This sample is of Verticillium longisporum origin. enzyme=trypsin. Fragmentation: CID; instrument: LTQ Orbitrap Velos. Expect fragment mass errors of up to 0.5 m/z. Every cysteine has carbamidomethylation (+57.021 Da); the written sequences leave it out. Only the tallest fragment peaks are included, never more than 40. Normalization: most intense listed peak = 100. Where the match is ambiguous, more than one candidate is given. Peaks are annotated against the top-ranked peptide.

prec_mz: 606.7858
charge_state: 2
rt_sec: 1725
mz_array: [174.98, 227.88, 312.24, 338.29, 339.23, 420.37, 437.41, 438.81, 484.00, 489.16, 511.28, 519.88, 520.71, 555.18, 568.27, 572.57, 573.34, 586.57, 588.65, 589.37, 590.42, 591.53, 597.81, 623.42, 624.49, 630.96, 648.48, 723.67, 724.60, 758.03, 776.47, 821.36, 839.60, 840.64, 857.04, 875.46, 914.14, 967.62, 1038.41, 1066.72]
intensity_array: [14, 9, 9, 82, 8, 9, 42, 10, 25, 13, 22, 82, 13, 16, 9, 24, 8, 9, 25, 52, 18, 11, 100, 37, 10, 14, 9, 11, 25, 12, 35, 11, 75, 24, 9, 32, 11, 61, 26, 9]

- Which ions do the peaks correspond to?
  597.81 is p-H2O²⁺, 519.88 is y8²⁺, 338.29 is y2, 839.60 is y6, 967.62 is y7, 437.41 is y3, 623.42 is y4, 776.47 is b7, 875.46 is b8, 1038.41 is b9 or y8, 724.60 is y5, 840.64 is y6 iso1, 174.98 is b2 or y1, 489.16 is b5, 624.49 is y4 iso1, 420.37 is y6²⁺ or y3-NH3

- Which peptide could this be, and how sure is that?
  SSAQDTWVYR
Chance of being right: 99%

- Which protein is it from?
  Peptidase A1 domain-containing protein (BN1708_009206, A0A0G4KFC0), residues 2285 to 2294; number of other genes with the same peptide: 2.